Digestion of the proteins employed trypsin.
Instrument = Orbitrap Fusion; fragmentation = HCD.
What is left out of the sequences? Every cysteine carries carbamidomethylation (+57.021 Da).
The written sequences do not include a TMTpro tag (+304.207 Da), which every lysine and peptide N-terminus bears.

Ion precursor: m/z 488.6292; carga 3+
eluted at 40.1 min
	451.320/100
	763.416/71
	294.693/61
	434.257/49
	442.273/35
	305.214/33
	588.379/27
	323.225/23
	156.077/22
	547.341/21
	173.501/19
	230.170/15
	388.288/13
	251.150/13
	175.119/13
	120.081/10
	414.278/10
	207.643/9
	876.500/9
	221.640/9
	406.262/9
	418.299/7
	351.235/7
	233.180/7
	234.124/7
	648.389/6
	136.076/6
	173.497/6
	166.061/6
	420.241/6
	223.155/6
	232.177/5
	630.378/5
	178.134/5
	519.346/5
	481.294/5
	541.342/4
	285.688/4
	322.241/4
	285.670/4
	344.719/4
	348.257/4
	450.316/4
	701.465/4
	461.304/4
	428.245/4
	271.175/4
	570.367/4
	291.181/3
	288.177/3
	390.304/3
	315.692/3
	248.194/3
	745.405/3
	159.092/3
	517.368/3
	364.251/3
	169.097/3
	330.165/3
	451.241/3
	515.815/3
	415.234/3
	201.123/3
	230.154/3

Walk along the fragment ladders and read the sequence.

Converting the precursor at m/z 488.6292 (3+) to neutral mass gives 1462.866 Da.

y ladder, read from the C-terminal end, beginning with water plus a proton (19.018):
y1 451.320: +432.302 = K(+304.21)
y2 588.379: +137.059 = H
y3 701.465: +113.086 = L/I
From the final y ion to the full peptide (MH+): 762.41 = a stretch of undetermined residues

Series: b; read from: N-terminus; start: a proton (1.007):
b1 434.257: +433.250 = E with the terminal +304.21
b2 547.341: +113.084 = L/I
b3 648.389: +101.048 = T
b4 763.416: +115.027 = D
b5 876.500: +113.084 = L/I
Last b ion to whole peptide (MH+, less water): 569.36 = a gap (could be H + K(+304.21), in either order)

Spectrum assigned to ELTDLHK (calc. 1462.864 Da). Note that the steps do not separate L from I.

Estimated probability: 0.98
Marked peaks: 451.320 [y(1)], 763.416 [b(4)], 294.693 [y(2)++], 434.257 [b(1)], 305.214 [tag ion], 588.379 [y(2)], 547.341 [b(2)], 251.150 [int LH], 876.500 [b(5)], 406.262 [a(1)], 351.235 [y(3)++], 648.389 [b(3)], 223.155 [int LH-CO], 630.378 [b(3)-H2O], 519.346 [a(2)], 701.465 [y(3)], 570.367 [y(2)-H2O], 745.405 [b(4)-H2O], 330.165 [int LTD], 515.815 [y(6)++]